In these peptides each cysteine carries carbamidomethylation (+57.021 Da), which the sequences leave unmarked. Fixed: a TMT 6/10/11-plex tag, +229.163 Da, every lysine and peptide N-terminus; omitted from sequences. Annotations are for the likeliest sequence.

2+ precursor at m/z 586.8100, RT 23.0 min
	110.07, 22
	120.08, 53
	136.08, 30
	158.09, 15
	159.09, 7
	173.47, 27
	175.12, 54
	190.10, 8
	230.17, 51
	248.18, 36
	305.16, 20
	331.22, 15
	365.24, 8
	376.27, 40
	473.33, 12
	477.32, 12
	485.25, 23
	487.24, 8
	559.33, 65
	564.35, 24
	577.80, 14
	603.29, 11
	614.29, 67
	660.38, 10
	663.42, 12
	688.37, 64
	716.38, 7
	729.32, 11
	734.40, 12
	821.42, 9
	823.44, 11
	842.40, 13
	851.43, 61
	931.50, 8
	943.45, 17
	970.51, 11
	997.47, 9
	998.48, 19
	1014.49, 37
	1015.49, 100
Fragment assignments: 614.29 [y4], 559.33 [b3], 688.37 [b4], 851.43 [b5], 175.12 [y1], 120.08 [Imm-F], 230.17 [cleaved tag], 136.08 [Imm-Y], 485.25 [y3], 305.16 [y2-NH3], 331.22 [b1], 158.09 [y1-NH3], 577.80 [p-H2O++], 842.40 [y6], 729.32 [y5], 823.44 [a5], 660.38 [a4]
Candidate: TIDEYFR
P(correct): 99%
Formula: C51[13C]4H82N11[15N]O16
Monoisotopic mass: 1171.6076 Da
Precursor mass error: -1.9 ppm
Intensity explained: 56%
Backbone bonds with an ion: 6 of 6
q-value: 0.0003
Taxon: Chaetomium thermophilum
Observed mass: 1171.605 Da

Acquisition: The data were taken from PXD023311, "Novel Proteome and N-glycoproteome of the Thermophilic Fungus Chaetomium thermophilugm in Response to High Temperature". Origin (species): Thermochaetoides thermophila. The proteins were cleaved with trypsin. The instrument in this experiment was Q Exactive Plus; ions were fragmented by HCD.